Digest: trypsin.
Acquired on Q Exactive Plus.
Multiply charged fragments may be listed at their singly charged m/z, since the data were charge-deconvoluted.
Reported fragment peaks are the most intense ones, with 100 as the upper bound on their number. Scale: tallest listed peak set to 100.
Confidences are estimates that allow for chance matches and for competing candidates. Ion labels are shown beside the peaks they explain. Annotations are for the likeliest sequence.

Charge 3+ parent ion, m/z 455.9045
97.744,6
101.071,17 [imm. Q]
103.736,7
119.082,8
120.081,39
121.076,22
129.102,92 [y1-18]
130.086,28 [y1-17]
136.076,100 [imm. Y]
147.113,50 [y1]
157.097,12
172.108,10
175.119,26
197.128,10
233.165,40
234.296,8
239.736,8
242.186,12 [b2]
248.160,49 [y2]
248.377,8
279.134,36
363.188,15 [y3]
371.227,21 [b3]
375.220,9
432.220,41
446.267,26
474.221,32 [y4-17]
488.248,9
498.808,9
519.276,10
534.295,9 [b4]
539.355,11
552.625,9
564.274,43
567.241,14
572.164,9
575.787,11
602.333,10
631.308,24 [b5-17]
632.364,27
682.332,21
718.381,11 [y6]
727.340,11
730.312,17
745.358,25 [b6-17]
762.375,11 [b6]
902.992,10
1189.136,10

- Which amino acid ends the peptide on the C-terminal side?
  Lysine, K.

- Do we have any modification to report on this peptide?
  No, nothing to report.

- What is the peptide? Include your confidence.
  KLEYNNLQDTK
Certainty: 0.99

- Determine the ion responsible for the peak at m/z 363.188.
  At m/z 363.188 the ion is y3, which denotes the last 3 residues (DTK), charge 1+.

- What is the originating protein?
  Hypothetical lipoprotein (Fjoh_3505, A5FE45), residues 135 to 145.